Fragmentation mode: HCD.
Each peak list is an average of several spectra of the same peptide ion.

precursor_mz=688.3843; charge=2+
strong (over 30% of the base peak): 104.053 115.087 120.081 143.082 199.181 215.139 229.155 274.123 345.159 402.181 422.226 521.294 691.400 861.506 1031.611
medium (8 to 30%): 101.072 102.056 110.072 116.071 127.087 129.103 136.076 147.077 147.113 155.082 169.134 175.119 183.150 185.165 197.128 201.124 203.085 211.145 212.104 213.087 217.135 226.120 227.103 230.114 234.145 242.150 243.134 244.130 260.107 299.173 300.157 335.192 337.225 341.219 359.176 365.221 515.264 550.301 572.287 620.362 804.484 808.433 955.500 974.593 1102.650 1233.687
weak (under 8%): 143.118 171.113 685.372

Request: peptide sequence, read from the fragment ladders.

Given a precursor m/z of 688.3843 and a charge of 2+, the neutral mass equals 1374.754 Da.

The y ions, taken from the C-terminus, build up from water plus a proton (19.018):
y1 147.113: +128.095 = K
y2 234.145: +87.032 = S
y3 335.192: +101.047 = T
y4 422.226: +87.034 = S
y5 521.294: +99.068 = V
y6 620.362: +99.068 = V
y7 691.400: +71.038 = A
y8 804.484: +113.084 = L/I
y9 861.506: +57.022 = G
y10 974.593: +113.087 = L/I
y11 1031.611: +57.018 = G
y12 1102.650: +71.039 = A
y13 1233.687: +131.037 = M
Step from the final y ion to the whole peptide (MH+): 142.07 = a mass that would fit A + A

b-ion ladder, read starting at the N-terminus, from a single proton (1.007):
b? 143.082: +142.075 = a mass that would fit A + A
b? 274.123: +131.041 = M
b? 345.159: +71.036 = A
b? 402.181: +57.022 = G
b? 515.264: +113.083 = L/I
b? 572.287: +57.023 = G
b? 685.372: +113.085 = L/I

Combined: [gap 142.075]MAGLGLAVVSTSK. These steps give only the mass of each gap. L is written for L/I.

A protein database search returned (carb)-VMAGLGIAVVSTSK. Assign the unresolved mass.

- (carb)-V: calculated 142.074, observed 142.075
Whole peptide: calculated 1374.754 Da, measured 1374.754.

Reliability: 0.99
Marked peaks: 104.053 -> immonium M | 115.087 -> a1 | 129.103 -> y1-18 | 143.082 -> b1 | 143.118 -> internal GL-28 | 147.113 -> y1 | 171.113 -> internal GL | 203.085 -> internal MA | 234.145 -> y2 | 242.150 -> internal AGL | 260.107 -> internal MAG | 274.123 -> b2 | 299.173 -> internal AGLG | 335.192 -> y3 | 341.219 -> internal GLGI | 345.159 -> b3 | 402.181 -> b4 | 422.226 -> y4 | 515.264 -> b5 | 521.294 -> y5 | 572.287 -> b6 | 620.362 -> y6 | 685.372 -> b7 | 691.400 -> y7 | 804.484 -> y8 | 861.506 -> y9 | 974.593 -> y10 | 1031.611 -> y11 | 1102.650 -> y12 | 1233.687 -> y13